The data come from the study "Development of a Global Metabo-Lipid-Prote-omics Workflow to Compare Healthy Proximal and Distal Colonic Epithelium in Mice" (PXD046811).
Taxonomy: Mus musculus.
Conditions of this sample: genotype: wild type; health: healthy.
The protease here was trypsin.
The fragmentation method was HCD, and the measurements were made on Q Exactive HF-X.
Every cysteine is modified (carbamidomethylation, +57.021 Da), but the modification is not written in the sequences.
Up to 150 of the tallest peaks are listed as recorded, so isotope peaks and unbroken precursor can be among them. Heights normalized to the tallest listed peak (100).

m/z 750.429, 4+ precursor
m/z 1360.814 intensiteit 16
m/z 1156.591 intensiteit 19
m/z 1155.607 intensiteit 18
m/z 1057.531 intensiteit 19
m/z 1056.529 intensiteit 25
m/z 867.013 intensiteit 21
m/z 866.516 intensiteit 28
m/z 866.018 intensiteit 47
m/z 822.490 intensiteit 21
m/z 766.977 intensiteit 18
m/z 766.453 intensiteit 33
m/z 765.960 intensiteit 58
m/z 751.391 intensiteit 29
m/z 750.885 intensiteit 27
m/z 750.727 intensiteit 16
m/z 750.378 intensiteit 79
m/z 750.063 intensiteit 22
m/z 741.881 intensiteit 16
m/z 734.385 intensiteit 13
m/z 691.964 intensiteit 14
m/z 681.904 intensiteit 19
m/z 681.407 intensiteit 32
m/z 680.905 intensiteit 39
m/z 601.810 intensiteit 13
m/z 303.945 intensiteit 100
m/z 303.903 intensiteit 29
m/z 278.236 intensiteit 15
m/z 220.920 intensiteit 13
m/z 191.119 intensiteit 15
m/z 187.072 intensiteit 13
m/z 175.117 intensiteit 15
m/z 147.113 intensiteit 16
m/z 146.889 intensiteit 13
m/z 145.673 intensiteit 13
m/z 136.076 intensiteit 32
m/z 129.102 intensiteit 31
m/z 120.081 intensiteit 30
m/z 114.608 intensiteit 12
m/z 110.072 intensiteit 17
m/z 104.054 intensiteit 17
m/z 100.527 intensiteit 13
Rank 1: KLPSDVTEGEVISLGLPFGKVTNLLMLK, 0.90
Intensity explained: 43% | Bonds covered: 7 of 27 | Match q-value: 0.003 | Protein's organism: Mus musculus | Neutral mass: 2997.687 Da
Ion assignments:
104.05	immonium M
120.08	immonium F
129.10	y1-H2O
147.11	y1
187.07	int EG
680.91	y12²⁺
681.41	y12²⁺ M+1
681.90	y12²⁺ M+2
765.96	y14²⁺
822.49	y15²⁺
866.02	y16²⁺
866.52	y16²⁺ M+1
867.01	y16²⁺ M+2
1056.53	b10
1057.53	b10 M+1
1155.61	b11
1360.81	y12